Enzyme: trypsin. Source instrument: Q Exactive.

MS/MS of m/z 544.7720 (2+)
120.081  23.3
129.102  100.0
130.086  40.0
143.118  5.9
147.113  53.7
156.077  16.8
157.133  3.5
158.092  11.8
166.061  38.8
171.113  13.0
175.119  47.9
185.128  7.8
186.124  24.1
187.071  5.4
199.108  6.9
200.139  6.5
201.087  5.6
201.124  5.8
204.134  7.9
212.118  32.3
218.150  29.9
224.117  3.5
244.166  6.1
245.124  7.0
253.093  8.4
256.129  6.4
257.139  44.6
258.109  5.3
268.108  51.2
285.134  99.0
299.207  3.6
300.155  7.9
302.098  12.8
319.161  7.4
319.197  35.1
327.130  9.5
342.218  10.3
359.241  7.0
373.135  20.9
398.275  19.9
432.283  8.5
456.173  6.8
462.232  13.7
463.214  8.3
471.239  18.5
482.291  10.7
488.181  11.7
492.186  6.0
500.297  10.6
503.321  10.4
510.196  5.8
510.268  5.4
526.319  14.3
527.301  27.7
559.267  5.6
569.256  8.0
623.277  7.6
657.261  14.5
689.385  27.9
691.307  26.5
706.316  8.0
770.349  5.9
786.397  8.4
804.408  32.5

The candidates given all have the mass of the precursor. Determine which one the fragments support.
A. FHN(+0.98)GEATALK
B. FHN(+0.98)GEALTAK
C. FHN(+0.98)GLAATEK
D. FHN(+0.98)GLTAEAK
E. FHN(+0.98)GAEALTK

Result: B, FHN(+0.98)GEALTAK. b and y ion matches: 8 for A, 11 for B, 5 for C, 6 for D and 7 for E.

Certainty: 99%
Ions assigned:
mz,ion
129.102,y1-H2O
285.134,b2
147.113,y1
257.139,a2
130.086,y1-NH3
319.197,y3
804.408,y8
218.150,y2
689.385,y7
120.081,immonium F
373.135,int. N(+0.98)GEA
471.239,y9(2+)
657.261,b6
462.232,y9-H2O(2+)
302.098,int. N(+0.98)GE
503.321,y5
432.283,y4
253.093,int. HN(+0.98)
786.397,y8-H2O
463.214,b9-NH3(2+)
185.128,int. AL
200.139,y2-H2O
770.349,b7
201.124,y2-NH3
201.087,int. EA
187.071,int. GE
258.109,int. GEA
157.133,int. AL-CO